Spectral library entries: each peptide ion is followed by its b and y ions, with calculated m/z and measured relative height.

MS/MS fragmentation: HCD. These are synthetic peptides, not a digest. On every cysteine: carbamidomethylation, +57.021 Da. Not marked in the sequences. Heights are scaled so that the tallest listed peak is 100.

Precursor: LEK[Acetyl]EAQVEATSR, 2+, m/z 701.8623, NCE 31
1289.633 4 [y11]
1160.591 44 [y10]
990.485 83 [y9]
861.442 100 [y8]
840.446 3 [b7]
790.405 48 [y7]
741.378 4 [b6]
662.347 42 [y6]
645.320 3 [y11²⁺]
613.319 5 [b5]
580.799 22 [y10²⁺]
563.278 45 [y5]
542.282 12 [b4]
434.236 23 [y4]
413.239 38 [b3]
371.193 11 [b6²⁺]
363.199 10 [y3]
262.151 7 [y2]
243.134 16 [b2]
175.119 4 [y1]

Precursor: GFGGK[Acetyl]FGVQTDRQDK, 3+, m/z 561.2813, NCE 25
890.433 1 [y7]
739.373 100 [y13²⁺]
710.852 11 [b13²⁺]
682.352 5 [y11²⁺]
597.299 18 [y10²⁺]
523.765 7 [y9²⁺]
489.246 1 [b5]
262.119 1 [b3]
205.097 7 [b2]
147.113 1 [y1]

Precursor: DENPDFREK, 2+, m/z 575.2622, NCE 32
1003.412 4 [b8]
905.448 24 [y7]
791.405 100 [y6]
694.352 14 [y5]
579.325 50 [y4]
517.749 4 [y8²⁺]
453.227 26 [y7²⁺]
432.257 3 [y3]
396.206 50 [y6²⁺]
359.120 9 [b3]
276.155 3 [y2]
245.077 62 [b2]
147.113 36 [y1]

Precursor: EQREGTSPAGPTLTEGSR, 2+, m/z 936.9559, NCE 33
1698.793 4 [b17]
1554.740 14 [b15]
1459.702 14 [y15]
1425.697 4 [b14]
1330.660 22 [y14]
1324.649 8 [b13]
1273.638 6 [y13]
1211.565 6 [b12]
1172.591 20 [y12]
1085.559 55 [y11]
1013.465 14 [b10]
988.506 6 [y10]
956.443 16 [b9]
917.469 22 [y9]
872.435 100 [y17²⁺]
860.447 14 [y8]
808.405 6 [y16²⁺]
788.353 16 [b7]
701.321 6 [b6]
662.347 8 [y6]
606.286 4 [b12²⁺]
549.263 10 [y5]
543.252 10 [b4]
448.215 6 [y4]
414.210 12 [b3]
319.172 53 [y3]
262.151 2 [y2]
258.108 6 [b2]
175.119 27 [y1]

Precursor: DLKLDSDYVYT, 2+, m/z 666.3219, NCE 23
1212.578 8 [b10]
1103.526 2 [y9]
1049.515 95 [b9]
950.447 32 [b8]
787.383 9 [b7]
672.356 2 [b6]
606.793 7 [b10²⁺]
585.324 6 [b5]
525.261 17 [b9²⁺]
475.727 8 [b8²⁺]
470.297 4 [b4]
382.197 3 [y3]
357.213 3 [b3]
283.129 100 [y2]
229.118 2 [b2]
120.066 12 [y1]

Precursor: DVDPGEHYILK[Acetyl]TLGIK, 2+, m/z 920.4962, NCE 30
1510.863 4 [y13]
1309.642 2 [b11]
1227.746 6 [y10]
1090.687 9 [y9]
927.624 7 [y8]
913.369 2 [b8]
862.983 5 [y15²⁺]
814.540 3 [y7]
813.448 5 [y14²⁺]
755.935 100 [y13²⁺]
750.305 2 [b7]
705.849 2 [b12²⁺]
701.456 2 [y6]
655.325 2 [b11²⁺]
614.377 7 [y10²⁺]
531.350 4 [y5]
430.302 2 [y4]
317.218 5 [y3]
260.197 1 [y2]
147.113 5 [y1]

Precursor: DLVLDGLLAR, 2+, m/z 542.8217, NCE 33
856.525 38 [y8]
757.457 100 [y7]
644.373 68 [y6]
529.346 47 [y5]
472.324 3 [y4]
441.271 2 [b4]
359.240 7 [y3]
328.187 33 [b3]
246.156 4 [y2]
229.118 85 [b2]
175.119 6 [y1]

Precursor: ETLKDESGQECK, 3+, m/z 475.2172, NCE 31
952.368 24 [y8]
860.400 3 [b8]
837.341 9 [y7]
716.346 8 [b6]
708.298 77 [y6]
647.801 10 [y11²⁺]
621.266 100 [y5]
597.277 16 [y10²⁺]
587.304 3 [b5]
564.245 44 [y4]
540.735 32 [y9²⁺]
472.277 5 [b4]
436.186 69 [y3]
419.174 16 [y7²⁺]
354.653 19 [y6²⁺]
311.137 8 [y5²⁺]
307.143 77 [y2]
282.626 15 [y4²⁺]
231.098 8 [b2]
147.113 32 [y1]

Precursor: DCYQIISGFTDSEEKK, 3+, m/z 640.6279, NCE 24
1353.690 2 [y12]
1240.606 5 [y11]
1127.521 12 [y10]
1040.490 4 [y9]
983.468 2 [y8]
836.400 6 [y7]
822.909 100 [y14²⁺]
793.355 2 [b6]
741.378 38 [y13²⁺]
735.352 3 [y6]
680.271 8 [b5]
677.348 31 [y12²⁺]
620.806 27 [y11²⁺]
620.325 3 [y5]
567.187 8 [b4]
564.264 14 [y10²⁺]
520.748 4 [y9²⁺]
439.128 5 [b3]
276.065 37 [b2]
275.208 2 [y2]
147.113 2 [y1]

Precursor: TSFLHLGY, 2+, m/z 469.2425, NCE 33
836.430 38 [y7]
756.404 4 [b7]
749.398 56 [y6]
699.382 5 [b6]
602.330 57 [y5]
586.298 11 [b5]
489.246 100 [y4]
418.719 2 [y7²⁺]
375.203 12 [y6²⁺]
352.187 12 [y3]
336.155 10 [b3]
239.103 30 [y2]
189.087 74 [b2]
182.081 54 [y1]

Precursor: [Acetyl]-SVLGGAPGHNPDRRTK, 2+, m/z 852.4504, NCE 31
1177.619 5 [y10]
1144.538 50 [b12]
932.458 21 [b10]
818.416 11 [b9]
779.398 22 [b15²⁺]
772.442 3 [y6]
738.395 19 [y14²⁺]
728.874 18 [b14²⁺]
681.853 8 [y13²⁺]
653.342 6 [y12²⁺]
624.831 6 [y11²⁺]
589.313 28 [y10²⁺]
560.363 100 [y4]
527.282 5 [b6]
512.276 6 [y8²⁺]
456.245 34 [b5]
404.262 7 [y3]
399.224 14 [b4]
342.202 19 [b3]
229.118 13 [b2]
147.113 2 [y1]